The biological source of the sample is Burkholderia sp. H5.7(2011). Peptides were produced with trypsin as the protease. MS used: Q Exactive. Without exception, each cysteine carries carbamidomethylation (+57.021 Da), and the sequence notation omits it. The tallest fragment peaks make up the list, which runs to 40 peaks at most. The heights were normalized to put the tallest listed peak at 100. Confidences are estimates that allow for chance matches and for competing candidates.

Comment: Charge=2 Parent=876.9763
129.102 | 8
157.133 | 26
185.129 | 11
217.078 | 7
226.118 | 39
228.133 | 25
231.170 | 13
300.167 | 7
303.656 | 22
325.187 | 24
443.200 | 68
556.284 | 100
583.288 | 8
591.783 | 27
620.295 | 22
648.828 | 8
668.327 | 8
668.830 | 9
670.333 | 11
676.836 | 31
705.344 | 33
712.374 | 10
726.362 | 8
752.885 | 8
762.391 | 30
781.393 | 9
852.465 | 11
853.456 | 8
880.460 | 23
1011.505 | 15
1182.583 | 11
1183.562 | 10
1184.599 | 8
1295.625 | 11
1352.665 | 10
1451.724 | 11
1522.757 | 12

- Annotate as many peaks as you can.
    157.133 int. AI-CO
  185.129 int. AI
  226.118 int. PQ
  228.133 int. QV
  231.170 y(2)
  325.187 int. PQV
  443.200 b(4)
  556.284 b(5)
  591.783 b(11)^2
  668.327 b(13)-NH3^2
  668.830 b(13)-NH3^2 M+1
  676.836 b(13)^2
  726.362 b(14)^2
  752.885 b(15)-H2O^2
  781.393 b(7)
  852.465 a(8)
  880.460 b(8)
  1011.505 b(9)
  1182.583 b(11)
  1352.665 b(13)
  1451.724 b(14)
  1522.757 b(15)

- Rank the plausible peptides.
  GRNDIPQVMNGLGVAIV - 99%

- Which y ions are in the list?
  y2.

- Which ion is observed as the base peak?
  Peak at m/z 556.284, assigned b(5): the first 5 residues (GRNDI), charge 1+.

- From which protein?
  Small ribosomal subunit protein uS8 (rpsH, A0A0J5WE48, Burkholderia cepacia), residues 89 to 105; it is shared, with other genes numbering 1.